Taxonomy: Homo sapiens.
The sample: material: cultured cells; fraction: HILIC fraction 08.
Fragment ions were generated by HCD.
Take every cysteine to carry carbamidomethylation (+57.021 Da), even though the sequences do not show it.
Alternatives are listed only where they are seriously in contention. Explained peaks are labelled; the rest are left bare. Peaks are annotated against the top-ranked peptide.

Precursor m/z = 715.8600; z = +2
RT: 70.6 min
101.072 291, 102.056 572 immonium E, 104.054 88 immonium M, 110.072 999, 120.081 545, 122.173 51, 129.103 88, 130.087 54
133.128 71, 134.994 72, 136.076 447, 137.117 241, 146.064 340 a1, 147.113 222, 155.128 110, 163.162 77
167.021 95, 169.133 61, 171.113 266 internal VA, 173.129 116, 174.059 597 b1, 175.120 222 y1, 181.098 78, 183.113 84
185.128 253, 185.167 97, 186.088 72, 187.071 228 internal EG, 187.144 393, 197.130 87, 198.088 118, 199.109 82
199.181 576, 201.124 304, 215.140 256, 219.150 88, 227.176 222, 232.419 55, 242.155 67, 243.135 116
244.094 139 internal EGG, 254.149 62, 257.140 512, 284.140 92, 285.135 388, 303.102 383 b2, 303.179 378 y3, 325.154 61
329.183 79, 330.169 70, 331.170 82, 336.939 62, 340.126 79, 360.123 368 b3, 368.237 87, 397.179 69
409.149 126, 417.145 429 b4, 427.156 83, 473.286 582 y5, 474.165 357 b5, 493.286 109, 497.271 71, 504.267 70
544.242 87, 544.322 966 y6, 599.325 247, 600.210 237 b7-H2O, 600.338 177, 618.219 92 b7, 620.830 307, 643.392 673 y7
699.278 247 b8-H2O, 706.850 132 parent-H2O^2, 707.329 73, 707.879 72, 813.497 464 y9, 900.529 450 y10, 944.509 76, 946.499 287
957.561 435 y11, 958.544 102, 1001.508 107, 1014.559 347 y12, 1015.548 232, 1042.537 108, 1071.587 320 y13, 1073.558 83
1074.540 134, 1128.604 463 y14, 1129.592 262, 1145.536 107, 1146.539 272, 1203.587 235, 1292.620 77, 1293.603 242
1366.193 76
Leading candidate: (ac)-MEGGGGSVAVAGLGAR
P(correct): 0.99
Could also be: nothing close
Modifications: acetylation on the N-terminus | Elemental formula: C58H99N19O21S | Monoisotopic mass: 1429.6984 Da | Mass error: +4.9 ppm | Taxon: Homo sapiens | Order taken from the database: V8-A9, G12-L13, G14-A15